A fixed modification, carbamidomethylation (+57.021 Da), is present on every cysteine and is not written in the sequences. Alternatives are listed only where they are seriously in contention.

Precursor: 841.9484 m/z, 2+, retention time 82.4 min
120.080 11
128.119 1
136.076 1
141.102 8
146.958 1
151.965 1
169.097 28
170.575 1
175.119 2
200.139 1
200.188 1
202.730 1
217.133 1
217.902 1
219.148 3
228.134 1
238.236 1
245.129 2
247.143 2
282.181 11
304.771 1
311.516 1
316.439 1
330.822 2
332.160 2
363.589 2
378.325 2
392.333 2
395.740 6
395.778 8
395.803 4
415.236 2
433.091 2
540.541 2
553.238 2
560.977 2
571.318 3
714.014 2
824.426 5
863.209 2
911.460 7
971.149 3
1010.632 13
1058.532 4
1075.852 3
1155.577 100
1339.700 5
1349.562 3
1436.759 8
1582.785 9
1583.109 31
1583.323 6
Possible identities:
1. FVPALPFSPYIFER (0.99)
Formula: C85H119N17O19
Theoretical neutral mass: 1681.8868 Da
Precursor error: -2.7 ppm
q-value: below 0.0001
Organism: Schistosoma mansoni
Residues the ladder does not order: F1-V2, P9-E13
Peak identities: 120.08 (immonium F), 136.08 (immonium Y), 141.10 (internal-PA-CO), 169.10 (internal-PA), 175.12 (y1), 217.13 (internal-PF-CO), 219.15 (a2), 245.13 (internal-PF), 247.14 (b2), 282.18 (internal-PAL), 332.16 (internal-PFS), 415.24 (b4), 824.43 (y6), 911.46 (y7), 1058.53 (y8), 1155.58 (y9), 1339.70 (y11), 1436.76 (y12)

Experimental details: The origin of the sample is Schistosoma mansoni. Conditions of this sample: material: esophageal fragment of adult worm; time: adult, 45 days after mouse infection. Proteins were proteolysed with trypsin. The peptides were measured on Q Exactive HF.